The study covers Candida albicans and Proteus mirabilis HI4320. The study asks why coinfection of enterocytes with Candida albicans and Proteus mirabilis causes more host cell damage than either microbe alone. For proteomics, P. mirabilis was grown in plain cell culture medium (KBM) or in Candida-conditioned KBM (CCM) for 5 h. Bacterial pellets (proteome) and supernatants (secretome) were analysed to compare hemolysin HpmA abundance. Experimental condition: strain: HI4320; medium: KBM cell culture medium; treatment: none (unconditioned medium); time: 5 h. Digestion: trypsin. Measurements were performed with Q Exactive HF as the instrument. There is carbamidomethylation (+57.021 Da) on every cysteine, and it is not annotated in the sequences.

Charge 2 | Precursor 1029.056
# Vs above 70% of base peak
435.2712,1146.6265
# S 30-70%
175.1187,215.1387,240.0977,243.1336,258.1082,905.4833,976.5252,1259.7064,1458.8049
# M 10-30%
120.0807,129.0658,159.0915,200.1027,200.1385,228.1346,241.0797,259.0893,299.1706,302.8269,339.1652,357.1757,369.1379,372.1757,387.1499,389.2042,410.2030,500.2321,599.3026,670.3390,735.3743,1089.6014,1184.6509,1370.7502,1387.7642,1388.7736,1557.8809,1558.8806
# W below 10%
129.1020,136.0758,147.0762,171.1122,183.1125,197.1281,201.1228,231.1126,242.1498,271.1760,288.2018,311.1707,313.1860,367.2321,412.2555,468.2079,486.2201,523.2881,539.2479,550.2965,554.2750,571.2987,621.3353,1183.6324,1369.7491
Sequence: LEEQVAQLGLAGLNADFLR (confidence 99%)
Chemical formula: C91H149N25O29 | Theoretical neutral mass: 2056.0953 Da | Share of listed intensity explained: 83% | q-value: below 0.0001 | Source protein: Carbamoyl phosphate synthase large chain (carB, B4F2U1) | Position in protein: 472-490 | Order not shown by the fragments: L1-E2, G12-L13
Peaks accounted for:
* 175.1187 = y1
* 288.2018 = y2
* 435.2712 = y3
* 550.2965 = y4
* 621.3353 = y5
* 735.3743 = y6
* 905.4833 = y8
* 976.5252 = y9
* 1089.6014 = y10
* 1146.6265 = y11
* 1259.7064 = y12
* 1387.7642 = y13
* 1458.8049 = y14
* 1557.8809 = y15
* 243.1336 = b2
* 372.1757 = b3
* 500.2321 = b4
* 599.3026 = b5
* 670.3390 = b6
* 271.1760 = y2-NH3
* 1369.7491 = y13-H2O
* 1370.7502 = y13-NH3
* 215.1387 = a2
* 129.0658 = int. AG
* 171.1122 = int. VA
* 200.1027 = int. AQ
* 200.1385 = int. QV-CO
* 228.1346 = int. QV
* 240.0977 = int. EQ-H2O
* 242.1498 = int. QL
* 258.1082 = int. EQ
* 299.1706 = int. QVA
* 313.1860 = int. AQL
* 339.1652 = int. EQV-H2O
* 357.1757 = int. EQV
* 369.1379 = int. EEQ-H2O
* 387.1499 = int. EEQ
* 412.2555 = int. VAQL
* 486.2201 = int. EEQV
* 120.0807 = F immonium
* 1388.7736 = y13 M+1
* 1558.8806 = y15 M+1